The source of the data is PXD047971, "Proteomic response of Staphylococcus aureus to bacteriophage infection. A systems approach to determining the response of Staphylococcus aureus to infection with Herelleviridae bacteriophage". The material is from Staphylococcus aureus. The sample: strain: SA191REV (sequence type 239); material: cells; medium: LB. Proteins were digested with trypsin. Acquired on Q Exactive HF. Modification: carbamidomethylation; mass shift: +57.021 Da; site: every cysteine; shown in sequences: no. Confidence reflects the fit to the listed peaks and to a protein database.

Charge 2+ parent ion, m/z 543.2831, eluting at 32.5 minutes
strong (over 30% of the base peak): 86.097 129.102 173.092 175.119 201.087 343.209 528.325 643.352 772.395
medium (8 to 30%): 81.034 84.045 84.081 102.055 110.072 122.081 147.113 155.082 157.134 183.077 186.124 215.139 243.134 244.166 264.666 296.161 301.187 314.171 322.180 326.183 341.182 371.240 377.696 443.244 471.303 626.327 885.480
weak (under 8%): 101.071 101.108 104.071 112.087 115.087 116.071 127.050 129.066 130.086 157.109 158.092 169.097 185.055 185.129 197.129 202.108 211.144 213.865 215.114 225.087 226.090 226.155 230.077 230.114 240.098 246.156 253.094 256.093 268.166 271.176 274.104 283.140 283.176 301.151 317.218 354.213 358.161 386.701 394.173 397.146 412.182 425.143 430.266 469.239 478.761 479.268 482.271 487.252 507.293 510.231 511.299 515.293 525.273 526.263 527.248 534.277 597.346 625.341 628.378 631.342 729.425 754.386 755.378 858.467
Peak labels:
84.045 Imm-E-18
84.081 Imm-K-17
86.097 Imm-L/I
101.108 Imm-K
102.055 a1
112.087 Imm-R-17
157.109 y1-18
157.134 AL-28 internal
158.092 y1-17
169.097 PA internal
173.092 a2
175.119 y1
183.077 b2-18
185.129 AL internal
186.124 GK internal
201.087 b2
215.139 LE-28 internal
226.155 KP internal
243.134 LE internal
246.156 y2
264.666 y5(2+)
283.176 GKP internal
296.161 b3-18
301.151 N(deam)GK internal
314.171 b3
322.180 y6(2+)
326.183 y3-17
343.209 y3
354.213 GKPA internal
358.161 LEN(deam) internal
377.696 y7-18(2+)
386.701 y7(2+)
443.244 y8(2+)
471.303 y4
478.761 y9(2+)
511.299 y5-17
528.325 y5
534.277 prec-18(2+)
626.327 y6-17
643.352 y6
754.386 y7-18
772.395 y7
885.480 y8
Leading candidate: EALEN(deam)GKPAR (high)
Modifications: deamidation on N5; Formula: C45H76N14O17; Calculated monoisotopic mass: 1084.5513 Da; Precursor error: +0.3 ppm; Explained intensity: 68%; Cleavages seen: 9 of 9; Observed mass: 1084.552 Da